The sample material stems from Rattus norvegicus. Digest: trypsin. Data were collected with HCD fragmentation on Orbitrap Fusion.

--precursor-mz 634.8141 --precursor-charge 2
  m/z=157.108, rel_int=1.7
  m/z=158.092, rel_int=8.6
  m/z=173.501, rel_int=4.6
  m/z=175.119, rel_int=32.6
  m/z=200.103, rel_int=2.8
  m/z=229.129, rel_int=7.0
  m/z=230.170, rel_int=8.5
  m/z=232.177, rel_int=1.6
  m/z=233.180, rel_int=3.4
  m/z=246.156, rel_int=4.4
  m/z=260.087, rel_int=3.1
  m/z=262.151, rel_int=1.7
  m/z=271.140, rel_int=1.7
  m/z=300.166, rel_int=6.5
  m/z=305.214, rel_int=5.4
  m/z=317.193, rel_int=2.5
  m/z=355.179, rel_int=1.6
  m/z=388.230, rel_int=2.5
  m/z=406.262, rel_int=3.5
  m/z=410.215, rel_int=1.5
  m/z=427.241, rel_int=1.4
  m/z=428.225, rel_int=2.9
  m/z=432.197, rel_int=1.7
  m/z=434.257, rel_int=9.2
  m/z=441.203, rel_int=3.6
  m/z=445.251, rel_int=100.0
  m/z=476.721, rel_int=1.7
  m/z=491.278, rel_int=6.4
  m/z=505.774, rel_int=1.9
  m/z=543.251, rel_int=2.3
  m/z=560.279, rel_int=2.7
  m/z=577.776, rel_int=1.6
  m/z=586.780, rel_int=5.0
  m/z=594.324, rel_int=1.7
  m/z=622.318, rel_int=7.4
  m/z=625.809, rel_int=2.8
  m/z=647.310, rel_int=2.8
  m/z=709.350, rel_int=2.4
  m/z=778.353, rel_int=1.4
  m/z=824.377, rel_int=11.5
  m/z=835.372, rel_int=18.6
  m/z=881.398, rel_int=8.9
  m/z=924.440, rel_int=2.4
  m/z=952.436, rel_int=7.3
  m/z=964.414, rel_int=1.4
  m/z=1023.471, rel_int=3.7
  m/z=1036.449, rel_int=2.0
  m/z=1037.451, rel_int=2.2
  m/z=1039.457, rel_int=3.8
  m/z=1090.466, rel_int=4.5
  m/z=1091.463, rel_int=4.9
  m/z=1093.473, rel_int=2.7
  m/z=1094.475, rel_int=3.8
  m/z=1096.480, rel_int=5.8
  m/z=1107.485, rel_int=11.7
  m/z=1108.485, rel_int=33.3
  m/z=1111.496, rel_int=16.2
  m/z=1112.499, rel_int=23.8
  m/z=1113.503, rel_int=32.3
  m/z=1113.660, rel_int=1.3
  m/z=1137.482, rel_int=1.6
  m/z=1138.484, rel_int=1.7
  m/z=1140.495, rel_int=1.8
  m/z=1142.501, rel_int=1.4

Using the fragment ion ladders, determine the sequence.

Precursor m/z 634.8141, charge 2+, neutral mass 1267.614 Da.

y series, read from the C-terminus, starting from water plus a proton (19.018):
y1 175.119: +156.101 = R
y2 246.156: +71.037 = A
y3 317.193: +71.037 = A
y4 388.230: +71.037 = A
y5 445.251: +57.021 = G
y6 560.279: +115.028 = D
y7 647.310: +87.031 = S
y8 778.353: +131.043 = M
y9 835.372: +57.019 = G
How far from the last y ion to MH+? 433.25 = E with the terminal +304.21

b ions read from the N-terminal end; the starting point is a proton (1.007):
b1 434.257: +433.250 = E with the terminal +304.21
b2 491.278: +57.021 = G
b3 622.318: +131.040 = M
b4 709.350: +87.032 = S
b5 824.377: +115.027 = D
b6 881.398: +57.021 = G
b7 952.436: +71.038 = A
b8 1023.471: +71.035 = A
From the last b ion to the whole peptide (MH+ - H2O): 227.14 = a gap (could be A + R, or L/I + N, or Q + V, in either order)

Peptide matched to the spectrum: [+304.2071]-EGMSDGAAAR, computed mass 1267.615 Da.

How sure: firm, 99%
Fragment ions: {"445.251": "y5", "175.119": "y1", "835.372": "y9", "824.377": "b5", "434.257": "b1", "881.398": "b6", "158.092": "y1-NH3", "622.318": "b3", "952.436": "b7", "229.129": "y2-NH3", "300.166": "y3-NH3", "491.278": "b2", "305.214": "whole tag", "246.156": "y2", "1023.471": "b8", "406.262": "a1", "260.087": "int(SDG)", "428.225": "y5-NH3", "647.310": "y7", "625.809": "prec-H2O++", "200.103": "int(GAA)", "560.279": "y6", "388.230": "y4", "317.193": "y3", "709.350": "b4", "924.440": "a7", "543.251": "y6-NH3", "157.108": "y1-H2O", "271.140": "int(GAAA)", "594.324": "a3", "778.353": "y8"}